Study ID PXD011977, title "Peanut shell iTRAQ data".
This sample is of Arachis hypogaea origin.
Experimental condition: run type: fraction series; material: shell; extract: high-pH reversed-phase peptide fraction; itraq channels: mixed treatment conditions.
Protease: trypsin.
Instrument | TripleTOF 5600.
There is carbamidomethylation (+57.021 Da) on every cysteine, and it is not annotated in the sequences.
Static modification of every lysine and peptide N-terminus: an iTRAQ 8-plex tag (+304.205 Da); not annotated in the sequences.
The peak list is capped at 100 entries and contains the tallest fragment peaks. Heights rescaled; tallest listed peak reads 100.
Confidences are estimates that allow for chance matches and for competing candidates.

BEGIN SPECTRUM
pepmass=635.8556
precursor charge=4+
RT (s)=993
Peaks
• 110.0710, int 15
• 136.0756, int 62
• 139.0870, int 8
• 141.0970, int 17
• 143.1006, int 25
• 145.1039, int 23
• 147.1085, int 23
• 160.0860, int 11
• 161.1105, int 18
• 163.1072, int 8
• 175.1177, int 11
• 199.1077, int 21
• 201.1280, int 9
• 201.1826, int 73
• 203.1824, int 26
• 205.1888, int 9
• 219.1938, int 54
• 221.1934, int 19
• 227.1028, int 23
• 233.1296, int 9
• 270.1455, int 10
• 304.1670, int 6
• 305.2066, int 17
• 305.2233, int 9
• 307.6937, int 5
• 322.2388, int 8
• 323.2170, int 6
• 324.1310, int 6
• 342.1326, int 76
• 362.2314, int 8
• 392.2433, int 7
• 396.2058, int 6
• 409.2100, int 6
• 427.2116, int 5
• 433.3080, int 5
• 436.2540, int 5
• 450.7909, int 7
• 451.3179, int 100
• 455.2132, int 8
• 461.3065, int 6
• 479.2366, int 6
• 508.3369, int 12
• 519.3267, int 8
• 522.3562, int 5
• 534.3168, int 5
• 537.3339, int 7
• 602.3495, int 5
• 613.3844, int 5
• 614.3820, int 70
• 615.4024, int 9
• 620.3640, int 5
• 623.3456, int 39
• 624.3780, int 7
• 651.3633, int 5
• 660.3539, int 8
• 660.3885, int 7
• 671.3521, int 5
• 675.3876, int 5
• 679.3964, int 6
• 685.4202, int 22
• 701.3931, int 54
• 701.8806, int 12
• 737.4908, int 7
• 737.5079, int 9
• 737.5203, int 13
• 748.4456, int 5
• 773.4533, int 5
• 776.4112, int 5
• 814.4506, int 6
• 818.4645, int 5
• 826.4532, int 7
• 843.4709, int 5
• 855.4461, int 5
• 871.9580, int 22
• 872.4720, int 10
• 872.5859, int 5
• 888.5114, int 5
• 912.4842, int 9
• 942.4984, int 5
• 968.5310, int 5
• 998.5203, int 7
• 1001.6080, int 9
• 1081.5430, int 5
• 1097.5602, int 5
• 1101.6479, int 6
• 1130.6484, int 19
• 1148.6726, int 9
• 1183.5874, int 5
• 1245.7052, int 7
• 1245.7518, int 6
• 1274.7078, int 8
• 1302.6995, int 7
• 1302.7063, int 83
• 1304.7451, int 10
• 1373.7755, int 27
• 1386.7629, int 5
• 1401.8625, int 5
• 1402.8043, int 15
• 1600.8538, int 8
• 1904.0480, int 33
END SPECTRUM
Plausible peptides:
* KYTEN[+0.9840]GVPEDLAYK, 98%
Mods: deamidation on N5
Formula: C94[13C]21H182N25[15N]3O35
Bond coverage: 12 of 13
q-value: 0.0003
Precursor neutral mass: 2539.393 Da
Stretches of unproven order: P8-E9
Assigned peaks:
| m/z | ion |
|---|---|
| 451.3179 | y1 |
| 1302.7063 | b6 |
| 614.3820 | y2 |
| 136.0756 | Y immonium |
| 701.3931 | b7++ |
| 623.3456 | b5++ |
| 685.4202 | y3 |
| 871.9580 | b10++ |
| 1130.6484 | b4 |
| 737.5079 | b1 |
| 1001.6080 | b3 |
| 455.2132 | int(PEDL) |
| 450.7909 | b2++ |
| 1245.7052 | b5 |
| 814.4506 | b9++ |
| 433.3080 | y1-H2O |
| 307.6937 | y2++ |
| 872.5859 | a2 |